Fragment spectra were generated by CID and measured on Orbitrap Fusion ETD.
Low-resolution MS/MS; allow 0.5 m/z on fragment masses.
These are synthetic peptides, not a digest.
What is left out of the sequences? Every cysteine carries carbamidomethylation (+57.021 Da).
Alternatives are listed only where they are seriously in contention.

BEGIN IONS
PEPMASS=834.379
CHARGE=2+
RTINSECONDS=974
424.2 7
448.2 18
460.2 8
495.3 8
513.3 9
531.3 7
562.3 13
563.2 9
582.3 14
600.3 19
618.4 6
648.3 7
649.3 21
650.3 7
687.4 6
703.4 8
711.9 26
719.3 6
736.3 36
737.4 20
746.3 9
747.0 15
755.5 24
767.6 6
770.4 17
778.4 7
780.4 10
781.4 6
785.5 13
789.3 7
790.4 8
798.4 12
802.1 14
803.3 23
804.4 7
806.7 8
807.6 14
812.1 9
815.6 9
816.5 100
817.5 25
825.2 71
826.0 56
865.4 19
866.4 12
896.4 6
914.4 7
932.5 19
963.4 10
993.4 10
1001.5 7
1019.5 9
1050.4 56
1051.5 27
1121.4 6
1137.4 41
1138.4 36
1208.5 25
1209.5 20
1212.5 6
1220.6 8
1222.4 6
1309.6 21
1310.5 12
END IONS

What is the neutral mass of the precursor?
Take the m/z, subtract 1.00728, multiply what remains by 2, and you get 1666.743 Da.

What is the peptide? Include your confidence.
ASSLTASGQESSNGTDR
Conf.: confident, 99%

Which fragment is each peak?
y8-H2O^2+ (424.2); y4 (448.2); b5 (460.2); b6-H2O (513.3); b6 (531.3); y5 (562.3); b7-H2O (600.3); b7 (618.4); y6 (649.3); y6 isotope (650.3); y14^2+ (711.9); y7-NH3 (719.3); y7 (736.3); y7 isotope (737.4); y15^2+ (755.5); b9 (803.3); b9 isotope (804.4); p-H2O^2+ (825.2); y8 (865.4); y8 isotope (866.4); b10-H2O (914.4); b10 (932.5); y9 (993.4); b11-H2O (1001.5); b11 (1019.5); y10 (1050.4); y10 isotope (1051.5); y11 (1137.4); y11 isotope (1138.4); y12 (1208.5); y12 isotope (1209.5); b13 (1220.6); y13 (1309.6); y13 isotope (1310.5)

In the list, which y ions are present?
y4, y5, y6, y7, y8, y9, y10, y11, y12, y13, y14 and y15.

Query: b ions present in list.
b5, b6, b7, b9, b10, b11 and b13.

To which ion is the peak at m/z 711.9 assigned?
The peak at m/z 711.9 is y14^2+: the last 14 residues (LTASGQESSNGTDR), charge 2+.